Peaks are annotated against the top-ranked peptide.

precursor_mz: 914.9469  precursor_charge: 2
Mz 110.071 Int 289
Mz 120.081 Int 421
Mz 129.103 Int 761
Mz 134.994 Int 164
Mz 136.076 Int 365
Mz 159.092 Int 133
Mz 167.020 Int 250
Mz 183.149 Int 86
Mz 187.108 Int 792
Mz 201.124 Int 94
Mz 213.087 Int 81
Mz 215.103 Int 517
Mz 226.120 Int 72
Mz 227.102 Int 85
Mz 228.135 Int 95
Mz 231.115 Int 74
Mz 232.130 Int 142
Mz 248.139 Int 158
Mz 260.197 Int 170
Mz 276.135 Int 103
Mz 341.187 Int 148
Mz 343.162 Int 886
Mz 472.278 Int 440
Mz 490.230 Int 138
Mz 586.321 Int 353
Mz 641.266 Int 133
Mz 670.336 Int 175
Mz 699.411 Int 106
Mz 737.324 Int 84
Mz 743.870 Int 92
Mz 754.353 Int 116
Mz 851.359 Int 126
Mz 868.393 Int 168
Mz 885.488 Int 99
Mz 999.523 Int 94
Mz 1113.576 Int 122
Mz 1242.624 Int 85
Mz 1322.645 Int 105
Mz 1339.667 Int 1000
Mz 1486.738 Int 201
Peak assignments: 260.197 [y2], 472.278 [y4], 586.321 [y5], 699.411 [y6], 885.488 [y7], 999.523 [y8], 1113.576 [y9], 1242.624 [y10], 1339.667 [y11], 670.336 [y11 2+], 1486.738 [y12], 743.870 [y12 2+], 215.103 [b2], 343.162 [b3], 490.230 [b4], 1322.645 [y11-NH3], 187.108 [a2], 213.087 [PD internal], 227.102 [PE internal], 228.135 [VQ internal], 248.139 [QF-CO internal], 276.135 [QF internal], 641.266 [PENNW internal], 754.353 [PENNWI internal], 120.081 [F immonium], 159.092 [W immonium]
Possible sequences:
  DVQFPENNWINPDKL [0.99]
PTMs: none
Molecular formula: C83H121N21O26
Calculated mass: 1827.8792 Da
Bonds covered: 11 of 14
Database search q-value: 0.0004
Protein match: DnaJ homolog subfamily A member 2 (DNAJA2, O60884)
Organism: Homo sapiens
Order taken from the database: D1-V2, P12-D13, K14-L15

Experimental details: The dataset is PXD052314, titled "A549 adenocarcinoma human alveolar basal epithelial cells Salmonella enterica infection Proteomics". Organisms in this study: Escherichia coli and Homo sapiens. Experimental condition: strain: A549; material: cells. Keep in mind that nobody digested this sample with a protease before measuring it. Instrument = Orbitrap Exploris 480; fragmentation = HCD.